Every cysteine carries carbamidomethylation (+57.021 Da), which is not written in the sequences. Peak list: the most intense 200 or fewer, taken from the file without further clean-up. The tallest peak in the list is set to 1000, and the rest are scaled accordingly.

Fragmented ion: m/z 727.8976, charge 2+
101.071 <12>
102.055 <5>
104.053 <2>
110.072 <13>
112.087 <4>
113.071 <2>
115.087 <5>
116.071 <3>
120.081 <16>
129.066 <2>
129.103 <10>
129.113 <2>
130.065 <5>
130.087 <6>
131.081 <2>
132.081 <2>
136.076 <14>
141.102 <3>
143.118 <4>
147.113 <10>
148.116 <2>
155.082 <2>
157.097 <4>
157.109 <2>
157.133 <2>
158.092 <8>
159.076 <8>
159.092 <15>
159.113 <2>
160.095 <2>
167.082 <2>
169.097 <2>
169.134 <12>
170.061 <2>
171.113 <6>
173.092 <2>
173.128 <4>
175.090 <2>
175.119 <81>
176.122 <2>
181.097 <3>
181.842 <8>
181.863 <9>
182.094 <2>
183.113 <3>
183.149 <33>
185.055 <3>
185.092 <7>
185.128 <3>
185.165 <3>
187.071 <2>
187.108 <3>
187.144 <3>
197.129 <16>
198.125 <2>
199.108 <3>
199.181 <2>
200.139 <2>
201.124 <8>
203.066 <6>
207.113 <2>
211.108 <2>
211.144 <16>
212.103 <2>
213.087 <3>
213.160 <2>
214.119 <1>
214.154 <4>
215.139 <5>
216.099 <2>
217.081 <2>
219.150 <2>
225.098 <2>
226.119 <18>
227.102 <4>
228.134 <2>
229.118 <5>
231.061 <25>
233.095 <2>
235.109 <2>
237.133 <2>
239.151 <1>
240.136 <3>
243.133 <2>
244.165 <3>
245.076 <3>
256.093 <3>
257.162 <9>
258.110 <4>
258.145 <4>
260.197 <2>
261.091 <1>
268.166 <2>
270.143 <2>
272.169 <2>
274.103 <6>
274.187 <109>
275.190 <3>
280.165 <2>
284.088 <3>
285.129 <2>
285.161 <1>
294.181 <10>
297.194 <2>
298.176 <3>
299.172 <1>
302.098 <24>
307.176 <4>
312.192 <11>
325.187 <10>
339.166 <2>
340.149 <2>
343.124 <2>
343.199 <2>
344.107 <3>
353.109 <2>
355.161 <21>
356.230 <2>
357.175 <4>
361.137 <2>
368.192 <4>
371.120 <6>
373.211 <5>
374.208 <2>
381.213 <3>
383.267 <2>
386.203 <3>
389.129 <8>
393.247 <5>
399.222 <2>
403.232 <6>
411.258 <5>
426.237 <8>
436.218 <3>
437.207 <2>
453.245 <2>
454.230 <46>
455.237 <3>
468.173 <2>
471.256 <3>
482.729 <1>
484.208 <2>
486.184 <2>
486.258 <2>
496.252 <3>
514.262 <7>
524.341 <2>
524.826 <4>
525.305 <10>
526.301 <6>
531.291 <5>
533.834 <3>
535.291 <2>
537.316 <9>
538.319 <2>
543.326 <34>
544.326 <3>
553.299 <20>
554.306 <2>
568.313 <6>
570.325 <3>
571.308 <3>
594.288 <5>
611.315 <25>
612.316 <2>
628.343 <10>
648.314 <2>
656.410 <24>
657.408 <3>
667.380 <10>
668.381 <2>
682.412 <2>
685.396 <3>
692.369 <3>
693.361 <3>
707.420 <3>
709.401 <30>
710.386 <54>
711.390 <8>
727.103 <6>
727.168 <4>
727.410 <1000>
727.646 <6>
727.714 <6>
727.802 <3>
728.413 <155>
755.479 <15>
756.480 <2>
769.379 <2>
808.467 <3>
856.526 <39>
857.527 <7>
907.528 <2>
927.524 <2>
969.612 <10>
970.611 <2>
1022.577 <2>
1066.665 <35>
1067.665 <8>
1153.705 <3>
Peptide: DDASPITVLPTAVR (confident)
Monoisotopic mass: 1453.7777 Da | Backbone bonds with an ion: 10 of 13 | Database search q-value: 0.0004 | Protein's organism: Caenorhabditis elegans | Observed mass: 1453.781 Da | Residues the ladder does not order: P10-A12
Fragment assignments:
immonium R-NH3 112.087
immonium R 129.113
int AS-CO 131.081
int AV-CO 143.118
int TA-H2O 155.082
int SP-CO 157.097
y1-H2O 157.109
y1-NH3 158.092
int AS 159.076
int SP-H2O 167.082
int AV 171.113
int TA 173.092
int TV-CO 173.128
y1 175.119
y1 isotope 176.122
int PT-H2O 181.097
int TV-H2O 183.113
int PI-CO 183.149
int SP 185.092
int VL-CO 185.165
int DA 187.071
int IT-CO 187.144
int IT-H2O 197.129
int PT 199.108
int TV 201.124
a2 203.066
int PI 211.144
int VL 213.160
int IT 215.139
b2 231.061
y2-NH3 257.162
int PTA 270.143
a3 274.103
y2 274.187
y2 isotope 275.190
int SPI-H2O 280.165
b3-H2O 284.088
int PIT-H2O 294.181
int SPI 298.176
b3 302.098
int PIT 312.192
a4 361.137
b4-H2O 371.120
b4 389.129
int SPIT 399.222
int PITV 411.258
b5-H2O 468.173
b5 486.184
int PITVL 524.341
y10-H2O++ 524.826
y5-NH3 526.301
y10++ 533.834
y5 543.326
y5 isotope 544.326
y6 656.410
y6 isotope 657.408
y7 755.479
y7 isotope 756.480
y8 856.526
y8 isotope 857.527
y9 969.612
y9 isotope 970.611
y10 1066.665
y10 isotope 1067.665
y11 1153.705

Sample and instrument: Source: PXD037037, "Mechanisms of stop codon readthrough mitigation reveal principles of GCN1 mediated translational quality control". Species in the dataset: Caenorhabditis elegans and Homo sapiens. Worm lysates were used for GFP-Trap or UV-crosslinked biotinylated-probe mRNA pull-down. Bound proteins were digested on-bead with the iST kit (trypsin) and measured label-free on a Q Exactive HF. Proteins were cut into peptides with trypsin. Fragmentation by HCD; spectra measured on Q Exactive HF.